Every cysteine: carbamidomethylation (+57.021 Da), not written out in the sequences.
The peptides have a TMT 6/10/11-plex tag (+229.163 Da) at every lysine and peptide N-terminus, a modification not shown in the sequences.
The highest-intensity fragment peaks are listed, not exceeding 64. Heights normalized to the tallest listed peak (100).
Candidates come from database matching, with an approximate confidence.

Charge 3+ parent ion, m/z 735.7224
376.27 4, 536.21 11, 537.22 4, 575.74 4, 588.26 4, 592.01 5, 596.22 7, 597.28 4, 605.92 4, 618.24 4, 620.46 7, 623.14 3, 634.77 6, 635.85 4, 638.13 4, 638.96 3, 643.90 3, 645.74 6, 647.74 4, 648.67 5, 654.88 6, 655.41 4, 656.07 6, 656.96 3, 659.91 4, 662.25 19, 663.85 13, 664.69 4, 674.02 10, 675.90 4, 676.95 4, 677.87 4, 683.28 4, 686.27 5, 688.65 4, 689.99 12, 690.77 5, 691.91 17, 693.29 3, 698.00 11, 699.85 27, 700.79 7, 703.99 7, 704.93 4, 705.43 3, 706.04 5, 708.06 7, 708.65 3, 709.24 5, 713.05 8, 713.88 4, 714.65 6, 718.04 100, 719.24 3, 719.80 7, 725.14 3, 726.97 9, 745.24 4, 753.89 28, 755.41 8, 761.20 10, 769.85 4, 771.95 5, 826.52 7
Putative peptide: MVVTFLMSALESMCK - good
PTMs: only the fixed ones | Monoisotopic mass: 2204.1483 Da | Share of listed intensity explained: 15% | Backbone bonds with an ion: 4 of 14 | Precursor neutral mass: 2204.145 Da
Ions assigned:
376.27 4 y1, 536.21 11 y2, 537.22 4 y2 13C, 575.74 4 n/a, 588.26 4 n/a, 592.01 5 n/a, 596.22 7 n/a, 597.28 4 n/a, 605.92 4 n/a, 618.24 4 n/a, 620.46 7 n/a, 623.14 3 n/a, 634.77 6 n/a, 635.85 4 n/a, 638.13 4 n/a, 638.96 3 n/a, 643.90 3 n/a, 645.74 6 n/a, 647.74 4 n/a, 648.67 5 n/a, 654.88 6 n/a, 655.41 4 n/a, 656.07 6 n/a, 656.96 3 n/a, 659.91 4 n/a, 662.25 19 b10^2, 663.85 13 n/a, 664.69 4 n/a, 674.02 10 n/a, 675.90 4 n/a, 676.95 4 n/a, 677.87 4 n/a, 683.28 4 n/a, 686.27 5 n/a, 688.65 4 n/a, 689.99 12 n/a, 690.77 5 n/a, 691.91 17 n/a, 693.29 3 n/a, 698.00 11 n/a, 699.85 27 y10^2, 700.79 7 n/a, 703.99 7 n/a, 704.93 4 n/a, 705.43 3 n/a, 706.04 5 n/a, 708.06 7 n/a, 708.65 3 n/a, 709.24 5 n/a, 713.05 8 n/a, 713.88 4 n/a, 714.65 6 n/a, 718.04 100 n/a, 719.24 3 n/a, 719.80 7 n/a, 725.14 3 n/a, 726.97 9 n/a, 745.24 4 n/a, 753.89 28 n/a, 755.41 8 n/a, 761.20 10 b12-18^2, 769.85 4 n/a, 771.95 5 n/a, 826.52 7 n/a

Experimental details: The sample is from Mus musculus. The sample: strain: embryonic stem cells; material: cells; extract: CAPTURE2.0 biotin pull-down (biotinylated dCas9 with MIR-targeting sgRNAs). Digestion enzyme: trypsin. Spectra were acquired by CID fragmentation; the instrument was Orbitrap Eclipse. Fragment tolerance: 0.5 m/z.